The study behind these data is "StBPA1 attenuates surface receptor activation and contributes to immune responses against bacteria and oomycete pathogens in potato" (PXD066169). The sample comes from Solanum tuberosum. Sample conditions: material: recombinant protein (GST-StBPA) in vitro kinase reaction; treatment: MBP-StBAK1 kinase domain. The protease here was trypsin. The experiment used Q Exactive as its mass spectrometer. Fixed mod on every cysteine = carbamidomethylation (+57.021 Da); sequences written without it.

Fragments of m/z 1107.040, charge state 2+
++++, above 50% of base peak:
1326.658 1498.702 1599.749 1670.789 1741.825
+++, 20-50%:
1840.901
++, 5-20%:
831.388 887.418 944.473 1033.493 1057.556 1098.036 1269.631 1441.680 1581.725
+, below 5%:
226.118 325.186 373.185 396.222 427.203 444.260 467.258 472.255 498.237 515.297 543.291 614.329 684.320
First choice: FPQVAATGDGPDIIFWAHDR 0.99
Molecular formula: C102H145N27O29
Calculated monoisotopic mass: 2212.0702 Da
Share of listed intensity explained: 95%
Bonds covered: 13 of 19
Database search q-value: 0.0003
Protein: Maltose/maltodextrin-binding periplasmic protein (malE, P0AEX9)
Location: 73-92
Species: Escherichia coli
Measured neutral mass: 2212.065 Da
Stretches of unproven order: F1-Q3, G10-D12, H18-R20
Matched peaks: 1741.825 is y16; 1326.658 is y11; 1670.789 is y15; 1599.749 is y14; 1498.702 is y13; 1840.901 is y17; 1441.680 is y12; 1057.556 is y8; 831.388 is y6; 944.473 is y7; 1098.036 is parent-H2O^2+; 887.418 is b9; 498.237 is y4; 684.320 is y5; 472.255 is b4; 444.260 is a4; 543.291 is b5; 373.185 is b3; 614.329 is b6; 396.222 is int. PQVA; 325.186 is int. PQV; 226.118 is int. PQ; 515.297 is a5; 427.203 is y3; 467.258 is int. PQVAA